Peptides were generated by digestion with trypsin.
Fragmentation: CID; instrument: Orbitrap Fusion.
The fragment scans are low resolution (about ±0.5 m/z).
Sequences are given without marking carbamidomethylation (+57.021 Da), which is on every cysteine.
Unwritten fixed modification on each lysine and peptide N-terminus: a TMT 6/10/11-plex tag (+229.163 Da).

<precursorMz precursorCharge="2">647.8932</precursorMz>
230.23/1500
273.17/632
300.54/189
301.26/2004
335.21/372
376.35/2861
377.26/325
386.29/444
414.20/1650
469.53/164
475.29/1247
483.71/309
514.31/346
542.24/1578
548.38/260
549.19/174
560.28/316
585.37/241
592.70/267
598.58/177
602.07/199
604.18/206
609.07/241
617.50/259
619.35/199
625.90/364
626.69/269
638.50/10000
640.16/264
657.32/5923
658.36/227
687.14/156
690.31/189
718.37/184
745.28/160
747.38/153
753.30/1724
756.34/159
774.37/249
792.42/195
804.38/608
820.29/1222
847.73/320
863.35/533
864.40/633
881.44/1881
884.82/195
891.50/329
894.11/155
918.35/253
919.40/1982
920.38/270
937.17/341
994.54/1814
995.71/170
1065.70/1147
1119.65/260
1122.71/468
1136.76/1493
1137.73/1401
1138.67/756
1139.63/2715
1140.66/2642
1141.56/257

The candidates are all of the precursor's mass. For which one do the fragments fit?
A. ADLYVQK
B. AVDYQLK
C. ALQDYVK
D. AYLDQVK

(C)

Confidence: high
Identified fragments: [(273.17, "a_1"), (301.26, "b_1"), (376.35, "y_1"), (386.29, "a_2"), (414.20, "b_2"), (475.29, "y_2"), (514.31, "a_3"), (542.24, "b_3"), (638.50, "y_3"), (640.16, "b_4-NH3"), (657.32, "b_4"), (658.36, "b_4 isotope"), (753.30, "y_4"), (820.29, "b_5"), (863.35, "y_5-H2O"), (864.40, "y_5-NH3"), (881.44, "y_5"), (891.50, "a_6"), (919.40, "b_6"), (920.38, "b_6 isotope"), (994.54, "y_6"), (995.71, "y_6 isotope")]